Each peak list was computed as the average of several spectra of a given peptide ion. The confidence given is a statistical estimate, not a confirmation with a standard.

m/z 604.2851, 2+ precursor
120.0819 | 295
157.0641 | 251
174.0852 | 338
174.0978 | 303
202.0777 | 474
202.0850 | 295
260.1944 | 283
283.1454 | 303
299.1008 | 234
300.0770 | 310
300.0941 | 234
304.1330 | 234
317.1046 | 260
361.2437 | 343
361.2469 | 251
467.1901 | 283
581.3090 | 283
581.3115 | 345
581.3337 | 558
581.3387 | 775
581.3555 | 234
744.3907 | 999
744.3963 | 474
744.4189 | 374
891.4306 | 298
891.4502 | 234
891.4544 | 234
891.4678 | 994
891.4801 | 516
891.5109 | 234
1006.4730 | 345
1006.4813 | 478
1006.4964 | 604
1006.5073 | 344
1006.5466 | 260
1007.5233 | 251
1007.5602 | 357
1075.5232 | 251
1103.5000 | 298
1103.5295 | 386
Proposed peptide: NSDFYGYTIK [0.99]
PTMs: none
Chemical formula: C56H78N12O18
Monoisotopic mass: 1206.5557 Da
Matched intensity: 33%
Labelled peaks: 120.08 -> immonium F, 174.09 -> a2+, 202.09 -> b2+, 260.19 -> y2+, 299.10 -> b3-H2O+, 300.08 -> b3-NH3+, 317.10 -> b3+, 361.24 -> y3+, 581.33 -> y5+, 744.39 -> y6+, 891.45 -> y7+, 1006.48 -> y8+, 1075.52 -> y9-H2O+

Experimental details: The sample originates from Zea mays. These are CID spectra.